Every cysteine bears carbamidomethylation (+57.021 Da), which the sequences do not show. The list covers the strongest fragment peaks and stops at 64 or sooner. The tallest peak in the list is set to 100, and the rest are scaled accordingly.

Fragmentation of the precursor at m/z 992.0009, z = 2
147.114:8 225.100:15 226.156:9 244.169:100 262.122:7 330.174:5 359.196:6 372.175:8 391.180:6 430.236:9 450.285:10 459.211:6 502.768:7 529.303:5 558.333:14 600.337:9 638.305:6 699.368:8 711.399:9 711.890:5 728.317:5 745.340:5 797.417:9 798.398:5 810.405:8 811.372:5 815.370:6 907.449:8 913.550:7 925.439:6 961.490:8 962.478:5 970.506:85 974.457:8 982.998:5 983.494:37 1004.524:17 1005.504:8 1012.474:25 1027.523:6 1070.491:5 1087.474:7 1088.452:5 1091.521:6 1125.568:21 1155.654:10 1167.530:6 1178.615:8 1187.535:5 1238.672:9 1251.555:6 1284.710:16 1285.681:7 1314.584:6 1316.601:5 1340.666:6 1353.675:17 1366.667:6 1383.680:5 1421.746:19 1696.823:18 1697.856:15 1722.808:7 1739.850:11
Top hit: TDLEK[Carbamyl]DIISDTSGDFRK
Posterior probability: 90%
Chemical formula: C83H135N23O33
Calculated mass: 1981.9593 Da
Error: +14.1 ppm
Matched intensity: 14%
Peaks accounted for: 147.114 (y1+), 450.285 (y3+), 925.439 (y8+), 1012.474 (y9+), 1125.568 (y10+), 1353.675 (y12+), 459.211 (b4+), 745.340 (b6+), 728.317 (b6-NH3+)

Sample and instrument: Sampled organism(s): Homo sapiens. Sample conditions: strain: HK-2; material: cells; treatment: sodium oxalate. Proteins were cut into peptides with trypsin. Data were collected with HCD fragmentation on Q Exactive.